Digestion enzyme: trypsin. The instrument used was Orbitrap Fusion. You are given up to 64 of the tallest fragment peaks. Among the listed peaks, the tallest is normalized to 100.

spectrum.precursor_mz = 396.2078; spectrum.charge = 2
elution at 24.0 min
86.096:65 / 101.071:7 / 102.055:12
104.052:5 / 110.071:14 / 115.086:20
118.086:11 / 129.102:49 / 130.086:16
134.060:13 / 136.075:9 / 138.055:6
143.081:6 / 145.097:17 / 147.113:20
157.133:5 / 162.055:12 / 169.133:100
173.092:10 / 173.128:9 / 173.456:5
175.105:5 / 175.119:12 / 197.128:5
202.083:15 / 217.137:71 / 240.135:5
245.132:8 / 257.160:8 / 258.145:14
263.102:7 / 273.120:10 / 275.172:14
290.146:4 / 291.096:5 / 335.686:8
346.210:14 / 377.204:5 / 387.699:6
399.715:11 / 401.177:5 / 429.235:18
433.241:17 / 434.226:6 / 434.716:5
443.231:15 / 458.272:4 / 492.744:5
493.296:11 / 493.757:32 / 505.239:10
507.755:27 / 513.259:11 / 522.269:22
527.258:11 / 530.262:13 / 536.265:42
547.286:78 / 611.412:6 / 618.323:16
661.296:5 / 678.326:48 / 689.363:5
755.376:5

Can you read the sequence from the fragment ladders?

A neutral mass of 790.401 Da follows from the precursor at m/z 396.2078 with charge 2+.

y ions read from the C-terminal end; the starting point is water plus a proton (19.018):
y1 147.113: +128.095 = K
y2 275.172: +128.059 = Q
y3 346.210: +71.038 = A
y4 433.241: +87.031 = S
y5 547.286: +114.045 = N
y6 678.326: +131.040 = M
Intact peptide (MH+) less the final y ion: 113.08 = L/I

Assigned peptide LMNSAQK, theoretical mass 790.401 Da. The ladders do not distinguish L from I.

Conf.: 0.99
Ion assignments: [(147.113, "y1"), (275.172, "y2"), (346.210, "y3"), (433.241, "y4"), (547.286, "y5"), (678.326, "y6"), (245.132, "b2"), (129.102, "y1-H2O"), (130.086, "y1-NH3"), (257.160, "y2-H2O"), (258.145, "y2-NH3"), (530.262, "y5-NH3"), (661.296, "y6-NH3"), (217.137, "a2"), (387.699, "precursor-NH3++"), (273.120, "int NSA"), (401.177, "int NSAQ"), (86.096, "immonium L/I"), (101.071, "immonium Q"), (104.052, "immonium M")]